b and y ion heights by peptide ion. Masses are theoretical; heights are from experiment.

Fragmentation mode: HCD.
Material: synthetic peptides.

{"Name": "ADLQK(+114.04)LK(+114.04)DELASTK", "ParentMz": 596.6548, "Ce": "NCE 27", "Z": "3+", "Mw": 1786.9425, "moz": [147.113, 187.071, 248.160, 300.155, 335.193, 406.230, 428.214, 503.264, 513.291, 519.314, 559.806, 570.804, 648.356, 670.352, 680.875, 727.386, 744.904, 763.383, 783.436, 801.446, 858.960, 1005.521, 1118.605], "I": [11, 28, 7, 19, 19, 27, 13, 58, 14, 19, 39, 4, 27, 20, 99, 10, 36, 100, 25, 75, 28, 22, 9], "assignment": ["y1", "b2", "y2", "b3", "y3", "y4", "b4", "y8++", "b7++", "y5", "y9++", "b8++", "y6", "b5", "y10++", "b11++", "y11++", "y7", "b6", "y12++", "y13++", "y8", "y9"]}

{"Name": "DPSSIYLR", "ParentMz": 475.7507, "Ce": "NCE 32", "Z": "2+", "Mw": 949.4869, "moz": [175.119, 213.087, 282.679, 288.203, 300.119, 387.151, 418.237, 451.266, 564.350, 651.382, 738.414, 835.467], "I": [16, 20, 1, 11, 10, 2, 18, 52, 30, 63, 100, 5], "assignment": ["y1", "b2", "y4++", "y2", "b3", "b4", "y7++", "y3", "y4", "y5", "y6", "y7"]}

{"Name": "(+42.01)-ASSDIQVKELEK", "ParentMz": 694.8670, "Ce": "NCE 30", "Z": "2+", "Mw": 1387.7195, "moz": [147.113, 201.087, 276.155, 288.119, 389.239, 403.146, 437.256, 493.798, 516.230, 518.282, 551.311, 594.827, 638.343, 644.289, 646.377, 743.357, 745.445, 873.504, 986.588, 1000.495, 1101.615, 1113.579, 1188.647, 1242.621, 1275.679], "I": [57, 51, 33, 9, 37, 82, 6, 52, 58, 47, 28, 57, 100, 11, 72, 20, 75, 89, 43, 30, 36, 13, 21, 7, 14], "assignment": ["y1", "b2", "y2", "b3", "y3", "b4", "y7++", "y8++", "b5", "y4", "y9++", "y10++", "y11++", "b6", "y5", "b7", "y6", "y7", "y8", "b9", "y9", "b10", "y10", "b11", "y11"]}

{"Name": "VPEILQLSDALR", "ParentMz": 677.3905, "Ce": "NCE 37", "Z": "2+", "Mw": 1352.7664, "moz": [175.119, 197.128, 288.203, 326.171, 359.240, 439.255, 474.267, 552.339, 561.299, 627.856, 674.383, 680.398, 802.442, 915.526, 1028.610, 1157.652, 1254.705], "I": [21, 26, 4, 44, 44, 11, 7, 3, 36, 9, 51, 2, 72, 100, 51, 40, 11], "assignment": ["y1", "b2", "y2", "b3", "y3", "b4", "y4", "b5", "y5", "y11++", "y6", "b6", "y7", "y8", "y9", "y10", "y11"]}

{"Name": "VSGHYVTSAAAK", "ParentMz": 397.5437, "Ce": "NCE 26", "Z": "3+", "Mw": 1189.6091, "moz": [147.113, 187.108, 218.150, 272.629, 289.187, 360.224, 381.188, 447.256, 474.251, 502.762, 544.251, 546.278, 548.304, 643.320, 647.372, 810.436], "I": [12, 4, 12, 1, 8, 6, 4, 13, 40, 13, 14, 100, 27, 3, 25, 36], "assignment": ["y1", "b2", "y2", "b5++", "y3", "y4", "b4", "y5", "y9++", "y10++", "b5", "y11++", "y6", "b6", "y7", "y8"]}

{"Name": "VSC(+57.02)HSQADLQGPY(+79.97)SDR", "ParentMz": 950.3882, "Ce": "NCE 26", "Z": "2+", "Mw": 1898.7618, "moz": [175.119, 484.197, 571.229, 699.288, 717.260, 770.325, 774.282, 777.323, 857.338, 885.352, 900.854, 998.436, 1015.424, 1126.495, 1130.451, 1183.516, 1201.489, 1416.579, 1725.657], "I": [19, 27, 21, 22, 11, 31, 100, 46, 52, 79, 28, 32, 62, 75, 24, 9, 44, 35, 8], "assignment": ["y1", "b4", "b5", "b6", "y5", "b7", "y6", "y13++", "y14++", "b8", "y15++", "b9", "y8", "b10", "y9", "b11", "y10", "y12", "b15"]}

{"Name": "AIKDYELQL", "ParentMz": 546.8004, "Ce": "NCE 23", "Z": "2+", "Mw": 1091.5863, "moz": [132.102, 185.128, 260.160, 313.223, 360.682, 373.245, 417.224, 428.250, 481.253, 502.287, 591.314, 720.356, 833.440, 908.472, 961.499], "I": [40, 29, 36, 4, 6, 12, 35, 4, 56, 3, 14, 98, 100, 43, 56], "assignment": ["y1", "b2", "y2", "b3", "b6++", "y3", "b7++", "b4", "b8++", "y4", "b5", "b6", "b7", "y7", "b8"]}

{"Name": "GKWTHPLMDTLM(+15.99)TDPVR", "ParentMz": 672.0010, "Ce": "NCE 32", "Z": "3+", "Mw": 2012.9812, "moz": [175.119, 186.124, 371.240, 372.203, 410.727, 424.221, 486.267, 533.761, 584.284, 587.315, 610.310, 640.826, 702.847, 734.350, 820.446, 847.434, 914.940, 948.482, 1063.509, 1066.514, 1167.562, 1194.549, 1404.686], "I": [23, 23, 100, 6, 6, 6, 17, 11, 23, 54, 37, 11, 14, 57, 6, 6, 11, 11, 6, 9, 14, 6, 6], "assignment": ["y1", "b2", "y3", "b3", "b7++", "y7++", "y4", "b9++", "b10++", "y5", "b5", "b11++", "y12++", "y6", "b7", "y7", "y15++", "y8", "y9", "b9", "b10", "y10", "y12"]}

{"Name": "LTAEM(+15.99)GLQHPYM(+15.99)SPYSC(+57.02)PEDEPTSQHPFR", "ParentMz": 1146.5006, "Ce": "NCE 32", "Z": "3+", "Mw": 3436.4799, "moz": [175.119, 215.139, 415.219, 419.240, 485.249, 556.299, 562.254, 684.358, 702.818, 720.331, 771.390, 800.346, 843.862, 860.418, 872.437, 969.490, 973.921, 997.477, 999.923, 1098.533, 1213.560, 1342.602, 1439.655, 1599.686, 1686.718], "I": [13, 9, 7, 60, 22, 31, 5, 5, 5, 40, 15, 16, 7, 5, 9, 100, 11, 22, 5, 40, 24, 9, 71, 9, 5], "assignment": ["y1", "b2", "b4", "y3", "y8++", "y4", "b5", "y5", "b12++", "y12++", "y6", "y13++", "y14++", "b8", "y7", "y8", "y16++", "b9", "b17++", "y9", "y10", "y11", "y12", "y13", "y14"]}

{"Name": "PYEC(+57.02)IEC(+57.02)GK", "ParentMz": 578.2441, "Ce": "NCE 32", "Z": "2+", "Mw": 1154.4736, "moz": [147.113, 204.134, 261.123, 364.165, 383.665, 390.166, 493.208, 529.718, 550.197, 606.292, 663.281, 766.322, 792.323, 895.365, 952.354, 1058.428], "I": [19, 18, 58, 59, 2, 24, 41, 3, 15, 22, 5, 54, 5, 100, 1, 79], "assignment": ["y1", "y2", "b2", "y3", "y6++", "b3", "y4", "y8++", "b4", "y5", "b5", "y6", "b6", "y7", "b7", "y8"]}

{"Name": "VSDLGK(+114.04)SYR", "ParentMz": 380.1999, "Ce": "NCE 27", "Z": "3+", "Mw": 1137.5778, "moz": [175.119, 187.108, 302.135, 334.180, 338.182, 362.690, 415.219, 419.233, 425.214, 476.746, 482.740, 520.262, 667.352, 724.374, 837.458, 952.485], "I": [10, 14, 9, 13, 11, 11, 2, 32, 62, 6, 7, 13, 38, 100, 21, 3], "assignment": ["y1", "b2", "b3", "y4++", "y2", "y5++", "b4", "y6++", "y3", "y7++", "b8++", "y8++", "y4", "y5", "y6", "y7"]}

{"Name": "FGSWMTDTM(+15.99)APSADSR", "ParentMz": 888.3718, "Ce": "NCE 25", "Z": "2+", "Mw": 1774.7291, "moz": [175.119, 205.097, 262.151, 292.129, 377.178, 448.215, 478.208, 535.247, 584.251, 609.249, 632.300, 649.771, 703.337, 710.297, 742.811, 786.327, 825.324, 850.372, 926.371, 951.420, 1066.447, 1073.407, 1144.444, 1167.495, 1298.535, 1484.615, 1514.593], "I": [6, 4, 35, 10, 13, 4, 11, 6, 3, 12, 100, 5, 45, 5, 11, 3, 9, 26, 4, 31, 42, 5, 16, 85, 43, 3, 2], "assignment": ["y1", "b2", "y2", "b3", "y3", "y4", "b4", "y5", "y11++", "b5", "y6", "y12++", "y7", "b6", "y13++", "y14++", "b7", "y8", "b8", "y9", "y10", "b9", "b10", "y11", "y12", "y13", "b14"]}

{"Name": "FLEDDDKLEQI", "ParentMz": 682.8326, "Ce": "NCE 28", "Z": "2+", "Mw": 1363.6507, "moz": [132.102, 260.160, 261.160, 390.202, 505.229, 552.756, 553.256, 609.298, 617.285, 630.382, 735.283, 745.409, 860.436, 863.378, 975.463, 976.462, 1104.505, 1105.505, 1217.590, 1233.563], "I": [5, 11, 67, 11, 4, 2, 2, 4, 9, 4, 4, 8, 11, 3, 38, 20, 100, 66, 14, 11], "assignment": ["y1", "y2", "b2", "b3", "b4", "y9++", "b9++", "y10++", "b10++", "y5", "b6", "y6", "y7", "b7", "y8", "b8", "y9", "b9", "y10", "b10"]}

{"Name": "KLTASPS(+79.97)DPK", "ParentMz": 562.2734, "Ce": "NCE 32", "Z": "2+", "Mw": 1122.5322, "moz": [147.113, 242.186, 244.166, 343.234, 414.271, 501.303, 880.381, 882.360], "I": [6, 5, 100, 2, 4, 8, 6, 4], "assignment": ["y1", "b2", "y2", "b3", "b4", "b5", "b8", "y8"]}